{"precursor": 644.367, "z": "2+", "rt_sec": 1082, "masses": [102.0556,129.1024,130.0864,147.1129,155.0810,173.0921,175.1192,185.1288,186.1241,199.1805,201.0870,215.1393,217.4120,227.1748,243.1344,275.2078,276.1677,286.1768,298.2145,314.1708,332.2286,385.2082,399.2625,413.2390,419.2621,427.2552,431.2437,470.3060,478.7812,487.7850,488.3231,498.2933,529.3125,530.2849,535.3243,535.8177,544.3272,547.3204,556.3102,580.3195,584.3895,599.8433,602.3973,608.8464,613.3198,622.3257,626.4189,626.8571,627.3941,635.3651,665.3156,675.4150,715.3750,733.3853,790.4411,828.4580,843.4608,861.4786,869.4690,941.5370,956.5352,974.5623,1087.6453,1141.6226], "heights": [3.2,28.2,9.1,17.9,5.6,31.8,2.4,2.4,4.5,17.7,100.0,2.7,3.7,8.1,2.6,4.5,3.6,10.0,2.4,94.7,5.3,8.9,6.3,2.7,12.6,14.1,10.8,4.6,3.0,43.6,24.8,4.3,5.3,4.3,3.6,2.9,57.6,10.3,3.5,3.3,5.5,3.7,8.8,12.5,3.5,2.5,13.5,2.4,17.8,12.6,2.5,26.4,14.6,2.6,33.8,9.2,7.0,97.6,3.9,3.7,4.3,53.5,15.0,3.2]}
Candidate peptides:
* AEIIADKQSGKK	very strong, 99%
Monoisotopic mass: 1286.7194 Da; Share of listed intensity explained: 84%; Bonds covered: 11 of 11; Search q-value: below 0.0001; Taxon: Mus musculus; Observed mass: 1286.719 Da; Order taken from the database: none
Assignments: 102.0556 (imm E); 129.1024 (y1-H2O+); 130.0864 (y1-NH3+); 147.1129 (y1+); 173.0921 (a2+); 185.1288 (internal IA); 186.1241 (internal GK); 199.1805 (internal II-CO); 201.0870 (b2+); 215.1393 (internal EI-CO); 227.1748 (internal II); 243.1344 (internal EI); 275.2078 (y2+); 286.1768 (a3+); 298.2145 (internal IIA); 314.1708 (b3+); 332.2286 (y3+); 399.2625 (a4+); 413.2390 (internal IIAD); 419.2621 (y4+); 427.2552 (b4+); 431.2437 (y8++); 478.7812 (y9-H2O++); 487.7850 (y9++); 498.2933 (b5+); 529.3125 (y5-H2O+); 535.3243 (y10-H2O++); 535.8177 (y10-NH3++); 544.3272 (y10++); 547.3204 (y5+); 599.8433 (y11-H2O++); 608.8464 (y11++); 613.3198 (b6+); 635.3651 (prec-H2O++); 675.4150 (y6+); 790.4411 (y7+); 843.4608 (y8-H2O+); 861.4786 (y8+); 869.4690 (b8+); 974.5623 (y9+); 1087.6453 (y10+); 1141.6226 (b11+)

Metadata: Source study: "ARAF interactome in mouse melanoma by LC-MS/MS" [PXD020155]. Organism of origin: Mus musculus. The sample: strain: NRAS-mutated mouse melanoma cells; material: cultured melanoma cells; medium: HAM F-12 with 10% fetal bovine serum; extract: anti-ARAF immunoprecipitation, on-bead tryptic digest. Proteins were digested with trypsin. Which instrument and fragmentation? Q Exactive HF-X and HCD.